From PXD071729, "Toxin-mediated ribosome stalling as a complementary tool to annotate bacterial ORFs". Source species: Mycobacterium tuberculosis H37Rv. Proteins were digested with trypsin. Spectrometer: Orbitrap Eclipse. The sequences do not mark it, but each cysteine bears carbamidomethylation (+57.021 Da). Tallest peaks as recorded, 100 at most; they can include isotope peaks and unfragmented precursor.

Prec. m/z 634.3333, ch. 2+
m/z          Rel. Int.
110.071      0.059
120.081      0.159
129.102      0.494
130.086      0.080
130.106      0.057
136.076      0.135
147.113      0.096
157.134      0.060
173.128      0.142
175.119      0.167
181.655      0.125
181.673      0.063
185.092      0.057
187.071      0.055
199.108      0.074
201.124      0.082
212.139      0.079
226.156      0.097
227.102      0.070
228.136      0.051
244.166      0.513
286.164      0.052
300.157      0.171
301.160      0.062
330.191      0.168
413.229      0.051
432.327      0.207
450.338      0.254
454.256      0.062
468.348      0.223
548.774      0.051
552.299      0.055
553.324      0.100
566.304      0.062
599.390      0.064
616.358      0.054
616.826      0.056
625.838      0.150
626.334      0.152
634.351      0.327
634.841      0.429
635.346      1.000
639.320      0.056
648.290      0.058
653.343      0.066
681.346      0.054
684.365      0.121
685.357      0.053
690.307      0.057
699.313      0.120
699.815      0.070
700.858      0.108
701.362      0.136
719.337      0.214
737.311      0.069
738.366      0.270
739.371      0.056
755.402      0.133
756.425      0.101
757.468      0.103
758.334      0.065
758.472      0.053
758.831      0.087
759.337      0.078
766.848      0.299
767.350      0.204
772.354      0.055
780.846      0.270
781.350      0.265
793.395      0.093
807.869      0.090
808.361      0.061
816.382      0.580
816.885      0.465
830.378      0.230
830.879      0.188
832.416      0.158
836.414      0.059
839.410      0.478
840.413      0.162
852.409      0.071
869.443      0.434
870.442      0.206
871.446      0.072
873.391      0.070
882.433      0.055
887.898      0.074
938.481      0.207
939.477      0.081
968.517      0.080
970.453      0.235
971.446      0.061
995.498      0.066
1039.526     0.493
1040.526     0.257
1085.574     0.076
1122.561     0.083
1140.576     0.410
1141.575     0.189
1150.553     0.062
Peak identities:
m/z 175.119: y1
m/z 454.256: y4
m/z 553.324: y5
m/z 684.365: y6
m/z 755.402: y7
m/z 869.443: y8
m/z 968.517: y9
m/z 187.071: b2
m/z 300.157: b3
m/z 738.366: y7-NH3
m/z 852.409: y8-NH3
m/z 566.304: b6-H2O
m/z 110.071: imm(H)
m/z 301.160: b3 13C
m/z 739.371: y7-NH3 13C
m/z 870.442: y8 13C
m/z 871.446: y8 13C2
Ranked matches:
1) ADLVNAMVAHAR: 0.99
Molecular formula: C53H90N18O16S; Theoretical neutral mass: 1266.6503 Da; Precursor error: +1.4 ppm; Explained intensity: 14%; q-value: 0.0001; Protein's organism: Mycobacterium tuberculosis